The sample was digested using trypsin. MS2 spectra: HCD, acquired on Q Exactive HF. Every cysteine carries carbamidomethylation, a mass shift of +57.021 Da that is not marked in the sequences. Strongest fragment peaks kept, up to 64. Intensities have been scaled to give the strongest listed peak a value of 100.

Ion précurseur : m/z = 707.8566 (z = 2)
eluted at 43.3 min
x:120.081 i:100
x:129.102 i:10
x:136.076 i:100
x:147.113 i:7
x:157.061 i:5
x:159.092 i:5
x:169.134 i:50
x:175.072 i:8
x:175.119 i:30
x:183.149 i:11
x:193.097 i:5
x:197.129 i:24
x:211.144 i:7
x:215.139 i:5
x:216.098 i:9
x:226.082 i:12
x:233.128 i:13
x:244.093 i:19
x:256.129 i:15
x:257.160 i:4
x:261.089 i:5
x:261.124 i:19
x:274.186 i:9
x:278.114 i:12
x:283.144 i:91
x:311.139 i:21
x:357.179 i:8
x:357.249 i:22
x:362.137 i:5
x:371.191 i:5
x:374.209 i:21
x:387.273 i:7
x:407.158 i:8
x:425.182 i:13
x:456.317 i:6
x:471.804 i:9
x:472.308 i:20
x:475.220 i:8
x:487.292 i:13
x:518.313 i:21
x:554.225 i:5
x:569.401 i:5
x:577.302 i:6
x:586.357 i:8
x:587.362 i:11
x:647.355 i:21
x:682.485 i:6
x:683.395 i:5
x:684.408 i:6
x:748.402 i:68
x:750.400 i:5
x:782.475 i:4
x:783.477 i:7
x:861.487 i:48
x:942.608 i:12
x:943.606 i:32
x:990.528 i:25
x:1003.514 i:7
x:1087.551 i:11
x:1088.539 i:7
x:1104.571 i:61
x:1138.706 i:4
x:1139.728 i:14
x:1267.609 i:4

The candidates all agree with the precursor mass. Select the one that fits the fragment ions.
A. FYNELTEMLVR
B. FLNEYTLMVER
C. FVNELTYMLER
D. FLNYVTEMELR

It is A, FYNELTEMLVR. Matched b and y ion counts: 12 for A, 3 for B, 1 for C and 1 for D.

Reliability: secure, 99%
Peak identities:
136.08  Imm-Y
120.08  Imm-F
283.14  a2
748.40  y6
1104.57  y9
861.49  y7
175.12  y1
990.53  y8
197.13  int LT-18
518.31  y4
647.36  y5
311.14  b2
244.09  int NE
425.18  b3
278.11  int YN
226.08  int NE-18
1087.55  y9-17
274.19  y2
216.10  int NE-28
475.22  int LTEM
407.16  int YNE
357.18  int NEL
387.27  y3
362.14  int TEM
554.23  b4
261.09  int EM
215.14  int LT
257.16  y2-17
Probably co-isolated: SSVPVPYIIVPLK, 2+, precursor 706.43. Ions: y1 147.11, b2 175.07, y3 357.25, b4 371.19, y4 456.32, y5 569.40, y6 682.49, y8 942.61